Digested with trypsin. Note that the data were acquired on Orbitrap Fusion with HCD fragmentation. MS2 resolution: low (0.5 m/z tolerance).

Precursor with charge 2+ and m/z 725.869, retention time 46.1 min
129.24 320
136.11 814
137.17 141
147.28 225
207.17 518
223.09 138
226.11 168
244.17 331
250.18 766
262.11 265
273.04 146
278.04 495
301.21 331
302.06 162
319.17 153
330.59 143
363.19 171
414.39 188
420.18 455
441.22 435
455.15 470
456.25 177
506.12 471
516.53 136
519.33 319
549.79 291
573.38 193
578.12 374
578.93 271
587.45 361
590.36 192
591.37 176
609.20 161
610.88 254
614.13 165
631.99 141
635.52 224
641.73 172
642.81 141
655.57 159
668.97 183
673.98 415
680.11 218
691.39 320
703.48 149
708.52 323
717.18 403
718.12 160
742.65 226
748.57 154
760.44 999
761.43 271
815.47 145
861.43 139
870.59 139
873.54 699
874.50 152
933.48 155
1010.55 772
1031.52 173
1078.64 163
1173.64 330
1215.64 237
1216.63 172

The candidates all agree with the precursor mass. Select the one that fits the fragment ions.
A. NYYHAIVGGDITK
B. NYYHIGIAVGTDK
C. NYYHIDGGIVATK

Final answer: B, NYYHIGIAVGTDK.

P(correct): 99%
Identified fragments: 136.11: imm(Y); 244.17: y(2)-H2O; 250.18: a(2); 262.11: y(2); 278.04: b(2); 363.19: y(3); 420.18: y(4); 441.22: b(3); 506.12: y(10)++; 516.53: b(9)++; 519.33: y(5); 578.12: b(4); 587.45: y(11)++; 590.36: y(6); 668.97: y(12)++; 691.39: b(5); 703.48: y(7); 717.18: prec-H2O++; 760.44: y(8); 761.43: y(8) isotope; 861.43: b(7); 873.54: y(9); 874.50: y(9) isotope; 1010.55: y(10); 1031.52: b(9); 1173.64: y(11)